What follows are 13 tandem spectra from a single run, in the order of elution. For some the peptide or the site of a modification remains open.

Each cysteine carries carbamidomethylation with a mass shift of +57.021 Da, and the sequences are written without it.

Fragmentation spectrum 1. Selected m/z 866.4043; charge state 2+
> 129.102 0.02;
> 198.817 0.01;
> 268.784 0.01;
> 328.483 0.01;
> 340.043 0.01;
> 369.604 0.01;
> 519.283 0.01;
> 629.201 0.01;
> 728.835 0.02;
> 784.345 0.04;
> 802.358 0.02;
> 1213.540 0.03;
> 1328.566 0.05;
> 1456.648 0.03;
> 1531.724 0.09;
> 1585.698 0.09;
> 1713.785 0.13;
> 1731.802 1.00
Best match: AEHRGGSGNFAEDKEK
Confidence: 0.90
Explained intensity: 87%
Residues the ladder does not order: A1-E2, H3-E12
Interpreted peaks:
y(1)-H2O: 129.102
y(4): 519.283
b(14)^2+: 728.835
b(15)-H2O^2+: 784.345
b(12): 1213.540
b(13): 1328.566
b(14): 1456.648
y(14): 1531.724
b(15): 1585.698
prec: 1731.802

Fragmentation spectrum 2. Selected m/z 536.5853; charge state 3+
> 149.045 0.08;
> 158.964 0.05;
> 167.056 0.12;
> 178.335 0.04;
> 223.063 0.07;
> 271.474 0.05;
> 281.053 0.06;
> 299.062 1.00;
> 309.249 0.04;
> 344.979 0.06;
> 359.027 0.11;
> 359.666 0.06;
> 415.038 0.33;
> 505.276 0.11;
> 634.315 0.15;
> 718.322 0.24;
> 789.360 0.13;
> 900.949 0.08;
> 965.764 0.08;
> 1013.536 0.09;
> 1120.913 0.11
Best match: M(ox)VRDAEANAESDRK
Confidence: 0.90
Explained intensity: 22%
Residues the ladder does not order: M1-E6, N8-A9, S11-K14
Interpreted peaks:
b(6)^2+: 359.666
y(4): 505.276
y(5): 634.315
b(6): 718.322
b(7): 789.360

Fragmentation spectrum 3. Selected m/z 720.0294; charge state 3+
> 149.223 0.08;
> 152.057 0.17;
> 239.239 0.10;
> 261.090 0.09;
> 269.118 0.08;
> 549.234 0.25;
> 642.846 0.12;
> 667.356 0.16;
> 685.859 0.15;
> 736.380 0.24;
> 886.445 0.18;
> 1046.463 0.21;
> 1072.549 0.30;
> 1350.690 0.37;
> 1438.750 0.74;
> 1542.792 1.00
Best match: MEQNIATAQVSVARPNWDK
Confidence: 0.90
Explained intensity: 46%
Residues the ladder does not order: M1-E2, Q3-I5, A8-V10, S11-V12, A13-K19
Interpreted peaks:
b(2): 261.090
y(12)^2+: 685.859
y(13)^2+: 736.380
y(7): 886.445
y(9): 1072.549
y(14): 1542.792

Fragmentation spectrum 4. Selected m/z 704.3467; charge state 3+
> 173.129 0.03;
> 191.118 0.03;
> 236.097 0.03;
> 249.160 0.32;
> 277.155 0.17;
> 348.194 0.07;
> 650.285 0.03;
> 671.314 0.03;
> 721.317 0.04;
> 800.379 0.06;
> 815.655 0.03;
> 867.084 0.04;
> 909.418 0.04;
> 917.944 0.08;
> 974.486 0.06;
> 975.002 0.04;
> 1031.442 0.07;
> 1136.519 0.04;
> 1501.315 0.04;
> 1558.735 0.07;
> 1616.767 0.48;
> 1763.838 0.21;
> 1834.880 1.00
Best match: YLAFPRQGLESQAEQDMK
Confidence: 0.90
Explained intensity: 85%
Residues the ladder does not order: P5-Q12, E14-K18
Interpreted peaks:
a(2): 249.160
b(2): 277.155
b(3): 348.194
y(5): 650.285
y(6): 721.317
y(14)-NH3^2+: 800.379
y(16)-NH3^2+: 909.418
y(16)^2+: 917.944
y(17)^2+: 974.486
y(14): 1616.767
y(15): 1763.838
y(16): 1834.880

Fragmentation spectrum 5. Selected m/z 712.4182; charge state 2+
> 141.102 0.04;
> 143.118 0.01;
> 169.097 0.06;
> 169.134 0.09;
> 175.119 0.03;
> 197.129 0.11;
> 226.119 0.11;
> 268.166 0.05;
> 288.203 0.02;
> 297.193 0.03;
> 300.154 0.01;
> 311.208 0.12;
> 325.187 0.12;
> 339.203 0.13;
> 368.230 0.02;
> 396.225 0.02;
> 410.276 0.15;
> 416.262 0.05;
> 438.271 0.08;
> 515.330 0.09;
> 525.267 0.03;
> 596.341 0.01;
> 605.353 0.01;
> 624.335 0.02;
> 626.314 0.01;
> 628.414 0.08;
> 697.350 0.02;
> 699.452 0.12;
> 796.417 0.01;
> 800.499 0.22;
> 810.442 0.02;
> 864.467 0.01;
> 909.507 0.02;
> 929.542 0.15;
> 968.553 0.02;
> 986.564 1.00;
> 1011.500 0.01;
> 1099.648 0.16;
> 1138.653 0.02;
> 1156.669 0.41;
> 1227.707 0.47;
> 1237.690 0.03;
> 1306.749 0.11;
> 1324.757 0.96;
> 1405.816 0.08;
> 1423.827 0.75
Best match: VPAGIGETAIVQIR
Confidence: 0.99
Explained intensity: 95%
Residues the ladder does not order: none
Interpreted peaks:
int. PA-CO: 141.102
int. PA: 169.097
a(2): 169.134
y(1): 175.119
b(2): 197.129
int. PAG: 226.119
b(3): 268.166
y(2): 288.203
a(4): 297.193
int. IGE: 300.154
b(4): 325.187
int. PAGI: 339.203
int. PAGIG: 396.225
a(5): 410.276
y(3): 416.262
b(5): 438.271
y(4): 515.330
int. PAGIGE: 525.267
a(7): 596.341
y(12)-H2O^2+: 605.353
b(7): 624.335
y(5): 628.414
y(6): 699.452
b(9): 796.417
y(7): 800.499
b(10): 909.507
y(8): 929.542
y(9)-H2O: 968.553
y(9): 986.564
y(10): 1099.648
y(11)-H2O: 1138.653
y(11): 1156.669
y(12): 1227.707
y(13)-H2O: 1306.749
y(13): 1324.757
prec: 1423.827

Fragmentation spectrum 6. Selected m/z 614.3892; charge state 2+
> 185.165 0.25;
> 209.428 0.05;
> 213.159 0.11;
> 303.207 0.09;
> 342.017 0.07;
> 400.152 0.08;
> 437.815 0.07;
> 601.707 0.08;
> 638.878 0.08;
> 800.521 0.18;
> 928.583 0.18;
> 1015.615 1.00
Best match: VLSGATVALIVGK
Confidence: 0.90
Explained intensity: 80%
Residues the ladder does not order: V1-L2, G4-A5, T6-I10, V11-K13
Interpreted peaks:
a(2): 185.165
b(2): 213.159
y(3): 303.207
y(8): 800.521
y(10): 928.583
y(11): 1015.615

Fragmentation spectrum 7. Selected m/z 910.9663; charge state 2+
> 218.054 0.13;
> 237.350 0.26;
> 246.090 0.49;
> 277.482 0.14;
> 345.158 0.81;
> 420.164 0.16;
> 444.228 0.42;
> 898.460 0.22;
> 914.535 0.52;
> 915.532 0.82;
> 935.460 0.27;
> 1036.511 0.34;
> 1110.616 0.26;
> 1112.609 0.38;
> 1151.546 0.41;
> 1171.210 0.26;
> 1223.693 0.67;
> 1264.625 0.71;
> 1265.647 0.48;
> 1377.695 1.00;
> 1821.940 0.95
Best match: MNVVILDTGCANLSSVK
Confidence: 0.90
Explained intensity: 46%
Residues the ladder does not order: M1-N2, G9-K17
Interpreted peaks:
b(2): 246.090
b(3): 345.158
b(4): 444.228
y(9): 935.460
y(10): 1036.511
y(11): 1151.546
y(12): 1264.625
y(13): 1377.695

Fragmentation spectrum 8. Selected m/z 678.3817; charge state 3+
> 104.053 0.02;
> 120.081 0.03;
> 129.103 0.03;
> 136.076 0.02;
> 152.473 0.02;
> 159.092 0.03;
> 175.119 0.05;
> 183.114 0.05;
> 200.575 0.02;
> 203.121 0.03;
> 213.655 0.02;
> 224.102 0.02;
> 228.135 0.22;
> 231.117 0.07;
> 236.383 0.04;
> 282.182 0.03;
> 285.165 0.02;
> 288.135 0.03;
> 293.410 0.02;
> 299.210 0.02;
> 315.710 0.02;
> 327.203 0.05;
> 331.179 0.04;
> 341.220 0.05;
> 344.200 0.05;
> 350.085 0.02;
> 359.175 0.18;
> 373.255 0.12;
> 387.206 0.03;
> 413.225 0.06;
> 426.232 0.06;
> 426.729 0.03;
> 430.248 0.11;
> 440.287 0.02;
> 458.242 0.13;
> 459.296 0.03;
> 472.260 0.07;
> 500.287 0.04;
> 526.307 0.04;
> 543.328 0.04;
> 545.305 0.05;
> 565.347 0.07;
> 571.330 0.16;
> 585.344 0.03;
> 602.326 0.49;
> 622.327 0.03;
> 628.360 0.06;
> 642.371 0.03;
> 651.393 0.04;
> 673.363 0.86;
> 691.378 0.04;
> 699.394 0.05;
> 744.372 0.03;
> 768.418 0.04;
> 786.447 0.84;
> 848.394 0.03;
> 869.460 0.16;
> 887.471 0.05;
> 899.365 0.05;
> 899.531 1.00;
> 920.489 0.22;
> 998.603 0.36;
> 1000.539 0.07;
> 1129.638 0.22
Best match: RQPFVASTLLGATTMAQLK
Confidence: 0.90
Explained intensity: 27%
Residues the ladder does not order: R1-Q2, P3-V5, S7-T8, G11-T13, T14-M15, A16-K19
Interpreted peaks:
immonium M: 104.053
immonium F: 120.081
y(1)-H2O: 129.103
b(2): 285.165
y(4): 459.296
b(5): 628.360
y(6)-H2O: 673.363
y(6): 691.378
b(6): 699.394
b(7)-H2O: 768.418
b(8)-H2O: 869.460
b(8): 887.471
y(9): 920.489
b(9): 1000.539
y(11)-NH3: 1129.638
Likely interfering peptide: AGVMVLIAGGDVVR (2+), giving y(1) 175.119, b(3) 228.135, b(4) 359.175, y(3) 373.255, b(5) 458.242, y(5) 545.305, b(6) 571.330, y(6) 602.326, y(8) 786.447, y(9) 899.531, y(10) 998.603

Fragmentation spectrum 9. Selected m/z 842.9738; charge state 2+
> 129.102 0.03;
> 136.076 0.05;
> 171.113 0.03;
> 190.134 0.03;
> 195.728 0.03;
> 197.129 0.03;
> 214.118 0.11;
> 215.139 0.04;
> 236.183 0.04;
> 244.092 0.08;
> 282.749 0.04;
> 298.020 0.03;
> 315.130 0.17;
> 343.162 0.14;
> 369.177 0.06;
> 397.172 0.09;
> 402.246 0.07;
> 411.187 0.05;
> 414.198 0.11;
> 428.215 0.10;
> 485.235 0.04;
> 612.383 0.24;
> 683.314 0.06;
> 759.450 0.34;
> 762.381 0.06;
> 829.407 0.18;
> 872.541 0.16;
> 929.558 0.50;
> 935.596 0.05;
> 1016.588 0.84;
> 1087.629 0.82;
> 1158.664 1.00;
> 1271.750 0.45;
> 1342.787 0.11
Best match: VNEALAASGIFPIGGIR
Confidence: 0.99
Explained intensity: 87%
Residues the ladder does not order: V1-N2, P12-I13, G14-R17
Interpreted peaks:
int. GI: 171.113
b(2): 214.118
int. NE: 244.092
int. NEA: 315.130
b(3): 343.162
b(4)-NH3: 397.172
y(4): 402.246
b(4): 414.198
int. NEAL: 428.215
y(6): 612.383
y(7): 759.450
y(8): 872.541
y(9): 929.558
y(10): 1016.588
y(11): 1087.629
y(12): 1158.664
y(13): 1271.750
y(14): 1342.787

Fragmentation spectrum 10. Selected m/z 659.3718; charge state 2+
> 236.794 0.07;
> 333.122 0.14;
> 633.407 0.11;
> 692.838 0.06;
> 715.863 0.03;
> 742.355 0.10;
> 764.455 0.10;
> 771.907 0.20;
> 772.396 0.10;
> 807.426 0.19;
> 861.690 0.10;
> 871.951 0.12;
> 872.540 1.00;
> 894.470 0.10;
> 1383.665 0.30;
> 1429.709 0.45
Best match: TACLPNFLLLR
Confidence: 0.60
Interpreted peaks:
b(3): 333.122
y(7): 872.540

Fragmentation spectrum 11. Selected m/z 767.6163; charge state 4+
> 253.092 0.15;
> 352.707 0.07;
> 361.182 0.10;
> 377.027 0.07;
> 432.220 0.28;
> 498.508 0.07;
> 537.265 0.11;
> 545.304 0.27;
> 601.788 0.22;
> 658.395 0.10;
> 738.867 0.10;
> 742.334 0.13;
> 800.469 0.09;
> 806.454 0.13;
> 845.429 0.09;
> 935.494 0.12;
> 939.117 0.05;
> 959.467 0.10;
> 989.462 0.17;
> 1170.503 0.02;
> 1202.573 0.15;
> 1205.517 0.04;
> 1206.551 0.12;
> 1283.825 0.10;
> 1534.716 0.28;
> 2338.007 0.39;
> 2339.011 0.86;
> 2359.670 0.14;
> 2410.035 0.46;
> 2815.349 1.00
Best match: DHGDSFRTLESGRAVAFMMDDALLAGER
Confidence: 0.90
Explained intensity: 60%
Residues the ladder does not order: D1-H2, G3-M18, G26-R28
Interpreted peaks:
b(2): 253.092
y(3): 361.182
y(4): 432.220
y(5): 545.304
y(6): 658.395
y(26)^3+: 939.117
y(9): 959.467
b(18)^2+: 989.462
b(22)^2+: 1205.517
b(21): 2339.011
b(22): 2410.035
y(26): 2815.349

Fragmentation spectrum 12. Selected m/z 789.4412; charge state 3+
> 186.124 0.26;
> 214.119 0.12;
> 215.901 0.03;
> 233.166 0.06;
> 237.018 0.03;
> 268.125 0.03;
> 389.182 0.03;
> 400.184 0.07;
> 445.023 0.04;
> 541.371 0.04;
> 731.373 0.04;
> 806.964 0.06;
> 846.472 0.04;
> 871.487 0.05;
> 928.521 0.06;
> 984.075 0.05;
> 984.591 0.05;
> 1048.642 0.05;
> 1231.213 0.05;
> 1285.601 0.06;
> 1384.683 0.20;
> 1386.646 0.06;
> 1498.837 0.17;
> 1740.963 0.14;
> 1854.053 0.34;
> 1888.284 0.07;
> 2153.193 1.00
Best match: NVGEILELAGCDRLTIAPALLK
Confidence: 0.90
Explained intensity: 68%
Residues the ladder does not order: N1-V2, G3-E4, E7-L8, A9-A17, P18-K22
Interpreted peaks:
a(2): 186.124
b(2): 214.119
b(4): 400.184
y(5): 541.371
y(18)^2+: 984.075
y(14): 1498.837
y(16): 1740.963
y(17): 1854.053
y(20): 2153.193

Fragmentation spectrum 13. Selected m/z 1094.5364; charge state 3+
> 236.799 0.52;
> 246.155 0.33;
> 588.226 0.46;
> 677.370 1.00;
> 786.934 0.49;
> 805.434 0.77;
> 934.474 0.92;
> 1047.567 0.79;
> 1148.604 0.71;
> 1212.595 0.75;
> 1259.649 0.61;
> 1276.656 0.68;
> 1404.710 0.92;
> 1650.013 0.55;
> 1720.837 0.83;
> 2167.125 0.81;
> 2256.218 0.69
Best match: NPSLTAATLDDIYWGCVQQTLEQGFNIAR
Confidence: 0.90
Explained intensity: 70%
Residues the ladder does not order: N1-I12, Y13-W14, G15-V17, G24-I27, A28-R29
Interpreted peaks:
y(2): 246.155
y(6): 677.370
y(7): 805.434
y(8): 934.474
y(9): 1047.567
y(10): 1148.604
b(12): 1212.595
y(11)-NH3: 1259.649
y(11): 1276.656
y(12): 1404.710
y(15): 1720.837

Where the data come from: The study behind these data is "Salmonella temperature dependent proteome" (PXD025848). The origin of the sample is Salmonella enterica subsp. enterica serovar Typhimurium str. 14028S. Sample conditions: strain: 14028s (NCTC 12023); genotype: wild type; material: whole cell lysate; treatment: growth temperature 20 °C; medium: LB medium. The protein sample was treated with trypsin for digestion. Spectrometer: Q Exactive.